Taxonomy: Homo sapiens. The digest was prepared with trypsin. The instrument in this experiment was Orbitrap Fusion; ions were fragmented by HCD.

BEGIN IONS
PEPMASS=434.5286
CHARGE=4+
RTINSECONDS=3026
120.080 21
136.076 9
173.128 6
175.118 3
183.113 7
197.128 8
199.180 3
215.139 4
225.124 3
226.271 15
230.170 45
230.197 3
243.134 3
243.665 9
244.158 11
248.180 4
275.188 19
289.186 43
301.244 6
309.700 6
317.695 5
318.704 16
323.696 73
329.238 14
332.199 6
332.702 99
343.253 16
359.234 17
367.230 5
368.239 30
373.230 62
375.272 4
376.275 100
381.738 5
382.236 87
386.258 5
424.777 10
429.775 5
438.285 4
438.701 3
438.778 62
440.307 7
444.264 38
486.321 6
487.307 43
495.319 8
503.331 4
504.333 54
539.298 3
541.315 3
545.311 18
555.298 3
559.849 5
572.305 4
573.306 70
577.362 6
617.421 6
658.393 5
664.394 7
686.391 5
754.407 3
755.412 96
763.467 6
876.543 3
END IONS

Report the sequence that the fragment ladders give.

For the precursor at m/z 434.5286 in charge state 4+, the neutral mass is 1734.085 Da.

From the C-terminus, the y series, with water plus one proton (19.018) as its origin:
y1 376.275: +357.257 = K(+229.16)
y2 504.333: +128.058 = Q
y3 617.421: +113.088 = L/I
The last y ion falls 1117.67 short of MH+, which corresponds to an unassigned stretch

Here is the b series, read from the N-terminus and starting from a proton (1.007):
b1 343.253: +342.246 = L/I with the terminal +229.16
b2 440.307: +97.054 = P
b3 577.362: +137.055 = H
b4 664.394: +87.032 = S
b5 763.467: +99.073 = V
b6 876.543: +113.076 = L/I

The complement of y 617.421 lies 242.14 from b 876.543: maybe E + L/I; order not shown

The steps fix [TMT6plex]-LPHSVL<gap 242.14>LQK[TMT6plex], where a mass stands for residues that they leave open. Each L may be isoleucine.

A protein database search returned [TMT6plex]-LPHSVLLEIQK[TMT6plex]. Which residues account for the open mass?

242.14 Da is LE, whose residues add up to 242.127.
Whole peptide: calculated 1734.081 Da, measured 1734.085.

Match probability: 0.99
Peak identities: internal LE-CO (215.139) | internal LE-H2O (225.124) | intact tag (230.170) | internal LE (243.134) | y2-NH3++ (244.158) | b3++ (289.186) | b4-H2O++ (323.696) | b4++ (332.702) | b1+ (343.253) | b5-H2O++ (373.230) | y1+ (376.275) | b5++ (382.236) | b6-H2O++ (429.775) | b6++ (438.778) | b2+ (440.307) | b7-H2O++ (486.321) | y2-NH3+ (487.307) | b7++ (495.319) | y2+ (504.333) | b8++ (559.849) | b3+ (577.362) | y3+ (617.421) | b4+ (664.394) | b5+ (763.467) | b6+ (876.543)